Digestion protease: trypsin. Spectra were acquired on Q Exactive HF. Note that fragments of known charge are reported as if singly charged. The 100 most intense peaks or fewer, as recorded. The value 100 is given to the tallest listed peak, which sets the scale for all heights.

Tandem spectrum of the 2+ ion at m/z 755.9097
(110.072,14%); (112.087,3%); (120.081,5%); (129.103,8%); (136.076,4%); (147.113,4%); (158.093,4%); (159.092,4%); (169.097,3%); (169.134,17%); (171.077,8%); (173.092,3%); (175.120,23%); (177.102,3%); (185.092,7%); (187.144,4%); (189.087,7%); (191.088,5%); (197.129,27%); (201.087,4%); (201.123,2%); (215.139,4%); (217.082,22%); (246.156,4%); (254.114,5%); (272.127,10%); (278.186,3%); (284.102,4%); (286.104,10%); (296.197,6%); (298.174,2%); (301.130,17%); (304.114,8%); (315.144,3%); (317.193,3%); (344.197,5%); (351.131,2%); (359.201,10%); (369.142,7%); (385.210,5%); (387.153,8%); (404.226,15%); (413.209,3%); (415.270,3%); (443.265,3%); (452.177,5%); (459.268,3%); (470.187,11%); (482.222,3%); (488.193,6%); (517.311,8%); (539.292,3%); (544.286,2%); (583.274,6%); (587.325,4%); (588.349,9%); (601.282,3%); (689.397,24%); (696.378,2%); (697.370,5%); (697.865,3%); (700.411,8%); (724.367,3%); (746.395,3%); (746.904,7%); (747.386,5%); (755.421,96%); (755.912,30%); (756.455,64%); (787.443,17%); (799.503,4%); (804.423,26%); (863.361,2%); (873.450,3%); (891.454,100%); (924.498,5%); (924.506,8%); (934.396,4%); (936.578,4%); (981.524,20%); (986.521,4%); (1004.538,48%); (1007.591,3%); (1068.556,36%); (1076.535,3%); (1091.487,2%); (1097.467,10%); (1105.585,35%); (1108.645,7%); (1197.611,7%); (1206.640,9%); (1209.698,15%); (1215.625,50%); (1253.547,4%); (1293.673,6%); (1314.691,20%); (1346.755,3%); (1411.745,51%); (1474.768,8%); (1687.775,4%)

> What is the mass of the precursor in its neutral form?
The expression (m/z − 1.00728) × 2 evaluates to 1509.805 Da.

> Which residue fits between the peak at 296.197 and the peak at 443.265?
The spacing comes out at 147.068. That corresponds to phenylalanine (F), residue mass 147.068.

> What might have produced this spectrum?
VPVFSGHSLQVNAR
Match confidence: very high, 99%
Alternatives: none

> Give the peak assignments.
| m/z | ion |
|---|---|
| 175.120 | y1 |
| 246.156 | y2 |
| 459.268 | y4 |
| 700.411 | y6 |
| 787.443 | y7 |
| 924.506 | y8 |
| 981.524 | y9 |
| 1068.556 | y10 |
| 1215.625 | y11 |
| 1314.691 | y12 |
| 1411.745 | y13 |
| 197.129 | b2 |
| 296.197 | b3 |
| 443.265 | b4 |
| 587.325 | b6 |
| 924.498 | b9 |
| 158.093 | y1-NH3 |
| 1197.611 | y11-H2O |
| 697.370 | y13-H2O^2 |
| 278.186 | b3-H2O |
| 169.134 | a2 |
| 415.270 | a4 |
| 746.904 | parent-H2O^2 |
| 755.912 | parent^2 |
| 344.197 | int(PVF) |
| 110.072 | immonium H |
| 112.087 | immonium R-NH3 |
| 120.081 | immonium F |